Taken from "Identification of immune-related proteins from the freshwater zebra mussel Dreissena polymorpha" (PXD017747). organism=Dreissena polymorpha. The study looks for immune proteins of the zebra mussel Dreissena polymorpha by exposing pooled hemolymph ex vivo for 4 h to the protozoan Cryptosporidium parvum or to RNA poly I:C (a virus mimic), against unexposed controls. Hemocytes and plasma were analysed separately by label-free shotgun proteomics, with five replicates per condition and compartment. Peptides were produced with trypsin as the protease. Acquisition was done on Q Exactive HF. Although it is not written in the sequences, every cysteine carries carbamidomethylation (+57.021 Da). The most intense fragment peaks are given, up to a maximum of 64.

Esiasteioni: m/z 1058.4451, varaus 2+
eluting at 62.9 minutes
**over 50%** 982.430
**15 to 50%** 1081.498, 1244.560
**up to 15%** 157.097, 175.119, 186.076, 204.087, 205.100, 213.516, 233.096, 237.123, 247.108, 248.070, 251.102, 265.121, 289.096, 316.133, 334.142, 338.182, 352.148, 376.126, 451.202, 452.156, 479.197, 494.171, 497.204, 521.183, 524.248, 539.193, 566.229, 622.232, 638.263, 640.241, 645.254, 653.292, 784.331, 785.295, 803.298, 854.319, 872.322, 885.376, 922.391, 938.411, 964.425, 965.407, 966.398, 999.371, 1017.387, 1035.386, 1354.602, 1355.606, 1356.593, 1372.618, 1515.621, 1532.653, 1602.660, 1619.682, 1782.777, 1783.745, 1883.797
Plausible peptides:
1) TMTYSCQYVPTMEGEYR	99%
Modifications: only the fixed ones
Chemical formula: C90H134N22O31S3
Monoisotopic mass: 2114.8747 Da
Error: +0.4 ppm
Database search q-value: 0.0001
Species: Dreissena polymorpha
Order not fixed by the main ion series: T1-M2, G14-E15
Fragment annotation: y1 175.119, y2 338.182, y4 524.248, y5 653.292, y6 784.331, y7 885.376, y8 982.430, y9 1081.498, y10 1244.560, y11 1372.618, y12 1532.653, y13 1619.682, y15 1883.797, b2 233.096, b3 334.142, b4 497.204, b7 872.322, b8 1035.386, y8-H2O 964.425, y8-NH3 965.407, y11-H2O 1354.602, y11-NH3 1355.606, y12-NH3 1515.621, y13-NH3 1602.660, b3-H2O 316.133, b4-H2O 479.197, b5-H2O 566.229, b7-H2O 854.319, b8-H2O 1017.387, a2 205.100, internal TY-CO 237.123, internal TY-H2O 247.108, internal SC 248.070, internal YS 251.102, internal TY 265.121, internal CQ 289.096, internal TYS 352.148, internal SCQ 376.126, internal CQY 452.156, internal YSCQ 539.193, internal PTMEGE 645.254